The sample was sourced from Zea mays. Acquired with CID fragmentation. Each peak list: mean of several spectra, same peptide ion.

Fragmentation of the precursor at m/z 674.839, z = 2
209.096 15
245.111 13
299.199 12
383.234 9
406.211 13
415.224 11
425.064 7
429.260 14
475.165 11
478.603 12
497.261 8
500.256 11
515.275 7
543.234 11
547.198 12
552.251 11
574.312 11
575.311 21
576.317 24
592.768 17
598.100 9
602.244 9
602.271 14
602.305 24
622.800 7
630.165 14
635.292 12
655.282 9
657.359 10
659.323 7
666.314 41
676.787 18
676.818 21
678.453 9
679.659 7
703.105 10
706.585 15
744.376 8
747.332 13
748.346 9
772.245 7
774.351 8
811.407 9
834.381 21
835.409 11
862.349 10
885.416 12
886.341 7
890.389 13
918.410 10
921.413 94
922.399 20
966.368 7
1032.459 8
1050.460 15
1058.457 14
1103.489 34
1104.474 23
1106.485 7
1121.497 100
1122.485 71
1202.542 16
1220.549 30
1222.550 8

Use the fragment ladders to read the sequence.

Neutral precursor mass: 1347.663 Da, from m/z 674.839 at charge 2+.

From a start of water plus a proton (19.018), the y ions read from the C-terminal end:
y 575.311: +556.293 = a gap (residues unknown)
y 834.381: +259.070 = a gap (residues unknown)
y 921.413: +87.032 = S
y 1050.460: +129.047 = E
y 1121.497: +71.037 = A
y 1220.549: +99.052 = V
Last y ion to whole peptide (MH+): 128.12 = K

b ladder from the N-terminus, baseline proton = 1.007:
b 299.199: +298.192 = a gap (residues unknown)
b 515.275: +216.076 = a gap consistent with C + L/I, or D + T, or E + S
b 602.305: +87.030 = S
b 659.323: +57.018 = G
b 774.351: +115.028 = D
b 918.410: +144.059 = a gap consistent with G + S
b 1103.489: +185.079 = a gap consistent with A + N, or G + Q
b 1202.542: +99.053 = V
End of the b ladder to MH+ - H2O: 128.12 = K

Together the steps give KVAESSGD[144.059][185.079]VK, with each open stretch written as its mass.

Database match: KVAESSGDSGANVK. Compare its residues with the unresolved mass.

- SG: calculated 144.053, observed 144.059
- AN: calculated 185.080, observed 185.079
Total: 1347.663 Da calculated, 1347.663 Da from the precursor.

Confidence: very strong, 99%
Fragment assignments:
mz,ion
299.199,b3
497.261,b5-H2O
515.275,b5
543.234,b12-H2O²⁺
552.251,b12²⁺
574.312,a6
575.311,y6
592.768,b13-H2O²⁺
602.271,y13-NH3²⁺
602.305,b6
659.323,b7
666.314,p-NH3²⁺
747.332,y8
748.346,y8 13C
774.351,b8
834.381,y9
918.410,b10
921.413,y10
1032.459,y11-H2O
1050.460,y11
1103.489,b12
1104.474,y12-NH3
1121.497,y12
1122.485,y12 13C
1202.542,b13
1220.549,y13